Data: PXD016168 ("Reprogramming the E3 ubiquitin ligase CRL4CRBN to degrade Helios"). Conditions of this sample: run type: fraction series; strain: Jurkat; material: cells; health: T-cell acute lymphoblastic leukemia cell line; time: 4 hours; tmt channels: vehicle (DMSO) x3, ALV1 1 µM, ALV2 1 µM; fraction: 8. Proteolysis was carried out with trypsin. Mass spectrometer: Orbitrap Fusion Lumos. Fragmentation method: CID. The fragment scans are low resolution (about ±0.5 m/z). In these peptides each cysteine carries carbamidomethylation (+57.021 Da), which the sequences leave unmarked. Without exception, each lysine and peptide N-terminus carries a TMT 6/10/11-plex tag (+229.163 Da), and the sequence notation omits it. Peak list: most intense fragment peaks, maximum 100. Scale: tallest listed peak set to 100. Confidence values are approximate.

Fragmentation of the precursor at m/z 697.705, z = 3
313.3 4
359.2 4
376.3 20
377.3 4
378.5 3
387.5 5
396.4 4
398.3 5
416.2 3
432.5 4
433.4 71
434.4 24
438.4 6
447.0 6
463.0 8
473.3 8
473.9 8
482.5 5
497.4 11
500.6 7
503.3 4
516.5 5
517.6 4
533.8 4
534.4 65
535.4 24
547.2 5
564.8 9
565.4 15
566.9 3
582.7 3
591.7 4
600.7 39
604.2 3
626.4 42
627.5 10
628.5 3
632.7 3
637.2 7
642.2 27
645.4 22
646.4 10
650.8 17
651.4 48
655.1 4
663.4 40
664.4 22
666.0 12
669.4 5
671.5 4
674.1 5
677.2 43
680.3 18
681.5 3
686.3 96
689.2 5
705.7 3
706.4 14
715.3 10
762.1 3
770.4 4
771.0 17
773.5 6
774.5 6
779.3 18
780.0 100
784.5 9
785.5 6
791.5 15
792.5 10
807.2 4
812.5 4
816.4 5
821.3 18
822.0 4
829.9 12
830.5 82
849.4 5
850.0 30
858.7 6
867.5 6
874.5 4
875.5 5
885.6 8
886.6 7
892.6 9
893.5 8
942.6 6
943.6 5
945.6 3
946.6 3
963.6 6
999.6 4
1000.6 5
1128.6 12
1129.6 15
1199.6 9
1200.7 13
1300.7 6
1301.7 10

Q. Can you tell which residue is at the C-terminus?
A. K, lysine.

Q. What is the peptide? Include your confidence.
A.
1) PAVEASTGGEATQETGK [99%]

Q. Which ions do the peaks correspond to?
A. 376.3 = y1+, 377.3 = y1+ isotope, 398.3 = b2+, 433.4 = y2+, 434.4 = y2+ isotope, 463.0 = b8-H2O++, 497.4 = b3+, 534.4 = y3+, 535.4 = y3+ isotope, 564.8 = b10++, 600.7 = b11++, 626.4 = b4+, 627.5 = b4+ isotope, 645.4 = y4-H2O+ or y11-H2O++, 650.8 = b12++, 663.4 = y4+, 664.4 = y4+ isotope, 715.3 = b13++, 773.5 = y5-H2O+, 779.3 = b14++, 784.5 = b6+, 785.5 = b6+ isotope, 791.5 = y5+, 792.5 = y5+ isotope, 829.9 = b15++, 875.5 = y6-NH3+, 885.6 = b7+, 892.6 = y6+, 942.6 = b8+, 945.6 = y7-H2O+, 946.6 = y7-NH3+, 963.6 = y7+, 999.6 = b9+, 1128.6 = b10+, 1199.6 = b11+, 1300.7 = b12+